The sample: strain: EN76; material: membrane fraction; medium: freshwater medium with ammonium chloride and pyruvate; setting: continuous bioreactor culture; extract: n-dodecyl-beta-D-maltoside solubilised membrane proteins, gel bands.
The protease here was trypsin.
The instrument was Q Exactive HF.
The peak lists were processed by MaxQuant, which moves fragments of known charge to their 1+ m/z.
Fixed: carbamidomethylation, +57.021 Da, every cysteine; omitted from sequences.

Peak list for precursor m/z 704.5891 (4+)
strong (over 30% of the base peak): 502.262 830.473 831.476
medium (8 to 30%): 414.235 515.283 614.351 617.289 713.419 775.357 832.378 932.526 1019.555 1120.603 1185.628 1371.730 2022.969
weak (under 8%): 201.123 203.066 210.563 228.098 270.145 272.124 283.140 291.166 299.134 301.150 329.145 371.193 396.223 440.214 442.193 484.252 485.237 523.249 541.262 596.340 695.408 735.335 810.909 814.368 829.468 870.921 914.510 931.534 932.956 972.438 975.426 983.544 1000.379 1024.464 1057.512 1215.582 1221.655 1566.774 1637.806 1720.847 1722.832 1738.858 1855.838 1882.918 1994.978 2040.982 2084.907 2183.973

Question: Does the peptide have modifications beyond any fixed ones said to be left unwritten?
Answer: Modifications to report: none.

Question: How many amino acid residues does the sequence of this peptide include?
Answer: Its length is 29 residues.

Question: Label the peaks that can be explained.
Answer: {"int TV": 201.123, "int DS": 203.066, "b3-18": 283.140, "y3": 291.166, "int PNS": 299.134, "b3": 301.150, "int VND": 329.145, "b4-18": 396.223, "b4": 414.235, "y5-18": 484.252, "y5-17": 485.237, "y5": 502.262, "b5": 515.283, "b6-18": 596.340, "b6": 614.351, "y6": 617.289, "b7-18": 695.408, "b7": 713.419, "y16-18^2+": 735.335, "y8": 775.357, "y9-18": 814.368, "y9": 832.378, "b19-18^2+": 932.956, "y11-18": 972.438, "b10": 1057.512, "b12": 1215.582, "b15": 1566.774, "b16": 1637.806, "b17-18": 1720.847, "b17": 1738.858, "y20-18": 1855.838, "b19": 1882.918, "b21-18": 2022.969, "b21": 2040.982, "y22-18": 2084.907, "y23-18": 2183.973}

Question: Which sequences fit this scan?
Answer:
1. GDKLTVVNDDSAIHTATSGTGASDPNSGK (prob. 99%)

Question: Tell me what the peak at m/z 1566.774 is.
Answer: The ion b15 accounts for m/z 1566.774: the first 15 residues (GDKLTVVNDDSAIHT), charge 1+.

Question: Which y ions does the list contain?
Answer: y3, y5, y6, y8 and y9.

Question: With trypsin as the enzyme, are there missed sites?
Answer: Number missed: 1, directly after K3.